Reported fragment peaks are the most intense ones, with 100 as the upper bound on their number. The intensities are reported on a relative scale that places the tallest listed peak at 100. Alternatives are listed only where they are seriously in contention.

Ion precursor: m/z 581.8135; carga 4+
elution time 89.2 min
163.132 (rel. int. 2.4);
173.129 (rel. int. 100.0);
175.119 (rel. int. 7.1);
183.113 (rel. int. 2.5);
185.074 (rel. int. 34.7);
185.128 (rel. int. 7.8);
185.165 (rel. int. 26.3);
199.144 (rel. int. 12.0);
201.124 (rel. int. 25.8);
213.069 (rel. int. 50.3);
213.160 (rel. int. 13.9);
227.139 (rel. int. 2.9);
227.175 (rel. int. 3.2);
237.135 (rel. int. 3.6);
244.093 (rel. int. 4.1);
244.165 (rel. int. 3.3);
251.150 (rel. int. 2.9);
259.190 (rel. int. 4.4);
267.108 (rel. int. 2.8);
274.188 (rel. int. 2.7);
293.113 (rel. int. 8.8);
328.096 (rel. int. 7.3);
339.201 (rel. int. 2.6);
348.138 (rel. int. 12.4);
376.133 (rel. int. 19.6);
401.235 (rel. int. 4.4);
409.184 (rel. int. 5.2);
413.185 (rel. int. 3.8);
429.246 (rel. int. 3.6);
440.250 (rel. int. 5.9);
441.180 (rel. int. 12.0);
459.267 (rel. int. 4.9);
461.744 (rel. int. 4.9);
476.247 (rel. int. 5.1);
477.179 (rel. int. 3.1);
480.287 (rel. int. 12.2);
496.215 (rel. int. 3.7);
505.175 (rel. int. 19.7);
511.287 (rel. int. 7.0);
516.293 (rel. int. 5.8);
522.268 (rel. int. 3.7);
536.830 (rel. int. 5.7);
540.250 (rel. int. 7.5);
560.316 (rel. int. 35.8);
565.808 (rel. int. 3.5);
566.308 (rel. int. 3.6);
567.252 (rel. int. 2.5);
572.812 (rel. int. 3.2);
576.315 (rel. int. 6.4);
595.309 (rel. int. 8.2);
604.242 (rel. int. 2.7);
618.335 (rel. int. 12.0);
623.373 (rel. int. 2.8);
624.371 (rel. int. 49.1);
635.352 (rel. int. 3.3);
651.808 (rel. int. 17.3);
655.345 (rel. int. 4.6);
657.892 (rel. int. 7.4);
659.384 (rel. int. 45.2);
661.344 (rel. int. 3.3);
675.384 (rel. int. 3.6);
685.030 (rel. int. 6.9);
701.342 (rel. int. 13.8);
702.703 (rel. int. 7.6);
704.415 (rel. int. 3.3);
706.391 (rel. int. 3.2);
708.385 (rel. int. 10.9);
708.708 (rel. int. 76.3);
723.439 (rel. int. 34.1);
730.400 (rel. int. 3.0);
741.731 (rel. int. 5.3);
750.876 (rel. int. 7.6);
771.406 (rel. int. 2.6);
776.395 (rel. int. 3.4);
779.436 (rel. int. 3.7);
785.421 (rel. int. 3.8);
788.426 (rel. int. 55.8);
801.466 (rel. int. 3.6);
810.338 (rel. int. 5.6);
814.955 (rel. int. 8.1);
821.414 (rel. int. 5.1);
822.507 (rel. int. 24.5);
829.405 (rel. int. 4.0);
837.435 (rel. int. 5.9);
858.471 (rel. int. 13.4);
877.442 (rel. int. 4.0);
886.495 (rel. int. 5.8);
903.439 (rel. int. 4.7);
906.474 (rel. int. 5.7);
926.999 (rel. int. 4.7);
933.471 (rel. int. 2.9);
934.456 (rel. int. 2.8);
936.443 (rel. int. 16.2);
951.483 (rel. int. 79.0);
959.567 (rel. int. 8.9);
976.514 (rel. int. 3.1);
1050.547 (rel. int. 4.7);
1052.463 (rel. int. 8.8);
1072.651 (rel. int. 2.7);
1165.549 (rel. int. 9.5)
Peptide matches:
  TVAAEHSAQDLEIHVVPTLQR(+10.01) (near certain, 99%)
Modifications: a heavy SILAC label on R21
Elemental formula: C94[13C]6H164N26[15N]4O33
Error: +3.8 ppm
Explained intensity: 37%
Cleavages seen: 16 of 20
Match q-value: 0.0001
Protein: Serine/threonine-protein phosphatase PP2A 65 kDa regulatory subunit (Pp2A-29B, P36179)
Protein's organism: Drosophila melanogaster
Precursor neutral mass: 2323.225 Da
Fragment matches: 173.129 = a2, 183.113 = b2-H2O, 185.128 = y1, 201.124 = b2, 244.165 = a3, 401.235 = y10+++, 409.184 = int(AAEH), 440.250 = int(PTLQ), 480.287 = y8++, 536.830 = y9++, 618.335 = y16+++, 624.371 = y5, 657.892 = y11++, 661.344 = y17+++, 685.030 = y18+++, 708.708 = y19+++, 723.439 = y6, 741.731 = y20+++, 779.436 = y13++, 814.955 = y14++, 822.507 = y7, 858.471 = y15++, 926.999 = y16++, 959.567 = y8, 1072.651 = y9

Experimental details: The material is from Drosophila melanogaster. The sample: strain: S2R+; material: cells; silac mix: Hakai knockdown (heavy) vs lacZ control knockdown (light), forward. Protease for the digest: trypsin. Instrument = Q Exactive Plus; fragmentation = HCD.